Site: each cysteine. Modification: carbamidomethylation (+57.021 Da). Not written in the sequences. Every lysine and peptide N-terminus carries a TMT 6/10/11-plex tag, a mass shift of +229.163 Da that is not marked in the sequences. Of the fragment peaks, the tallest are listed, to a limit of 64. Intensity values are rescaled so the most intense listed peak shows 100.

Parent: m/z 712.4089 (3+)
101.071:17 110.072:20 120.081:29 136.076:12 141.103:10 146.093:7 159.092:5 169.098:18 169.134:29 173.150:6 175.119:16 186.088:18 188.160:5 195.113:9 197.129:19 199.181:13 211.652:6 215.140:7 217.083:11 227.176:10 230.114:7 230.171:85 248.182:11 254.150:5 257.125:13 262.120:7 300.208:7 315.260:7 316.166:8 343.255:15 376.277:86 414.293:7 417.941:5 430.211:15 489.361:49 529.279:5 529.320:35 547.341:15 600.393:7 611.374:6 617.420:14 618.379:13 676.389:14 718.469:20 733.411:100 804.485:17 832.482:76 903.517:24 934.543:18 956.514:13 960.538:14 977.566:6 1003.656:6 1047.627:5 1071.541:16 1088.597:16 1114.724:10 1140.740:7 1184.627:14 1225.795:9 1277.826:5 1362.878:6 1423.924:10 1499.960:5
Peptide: LADFGVAGQLTDTQIK
Conf.: 99%
PTMs: only the fixed ones | Formula: C90[13C]8H161N21[15N]2O29 | Theoretical neutral mass: 2134.2040 Da | Precursor mass error: +0.4 ppm | Share of listed intensity explained: 66% | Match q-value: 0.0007 | Precursor neutral mass: 2134.205 Da | Order not shown by the fragments: T11-D12
Fragment matches: imm(Q) at 101.071; imm(F) at 120.081; internal GQ at 186.088; internal LT-H2O at 197.129; internal LT at 215.140; internal TD at 217.083; internal TQ at 230.114; cleaved tag at 230.171; internal AGQ at 257.125; a1 at 315.260; b1 at 343.255; y1 at 376.277; b2 at 414.293; y2 at 489.361; b3 at 529.320; y3-NH3 at 600.393; y3 at 617.420; b4 at 676.389; y4 at 718.469; b5 at 733.411; a6 at 804.485; b6 at 832.482; b7 at 903.517; y6 at 934.543; b8 at 960.538; y7 at 1047.627; b9 at 1088.597

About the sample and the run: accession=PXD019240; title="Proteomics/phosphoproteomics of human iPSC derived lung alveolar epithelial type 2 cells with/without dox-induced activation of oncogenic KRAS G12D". Sampled organism(s): Homo sapiens. Sample conditions: strain: iPSC line with NKX2-1 GFP and SFTPC tdTomato reporters; material: iPSC-derived alveolar epithelial type 2 cells; genotype: doxycycline-inducible KRAS G12D in AAVS1; extract: whole proteome; tmt mix: doxycycline vs vehicle. Enzyme used for proteolysis: trypsin. Tandem mass spectra were obtained on Q Exactive HF-X. Charge deconvolution was applied to those fragments whose charge was readable.